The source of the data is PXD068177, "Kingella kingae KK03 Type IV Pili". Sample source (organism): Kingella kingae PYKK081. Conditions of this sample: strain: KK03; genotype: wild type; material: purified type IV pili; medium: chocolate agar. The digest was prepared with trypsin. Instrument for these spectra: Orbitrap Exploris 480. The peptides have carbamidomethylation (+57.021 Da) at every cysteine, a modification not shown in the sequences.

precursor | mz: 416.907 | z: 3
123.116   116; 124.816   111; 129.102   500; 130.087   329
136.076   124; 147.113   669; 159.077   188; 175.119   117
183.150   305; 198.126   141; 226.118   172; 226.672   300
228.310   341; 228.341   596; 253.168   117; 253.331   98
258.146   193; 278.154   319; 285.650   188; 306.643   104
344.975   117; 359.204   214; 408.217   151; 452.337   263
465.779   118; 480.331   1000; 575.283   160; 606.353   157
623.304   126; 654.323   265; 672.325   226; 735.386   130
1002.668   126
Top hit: IRPIPPTDSPR (prob. 0.99)
Mods: none | Molecular formula: C55H93N17O16 | Matched intensity: 29% | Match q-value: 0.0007 | From protein: PilC1 (pilC1, B6SE66) | Protein positions: 635-645 | Species: Kingella kingae | Observed mass: 1247.699 Da
Peak assignments:
175.12 y1
253.17 b2-17
359.20 y3
452.34 a4
480.33 b4
575.28 y5
654.32 y6-18
672.33 y6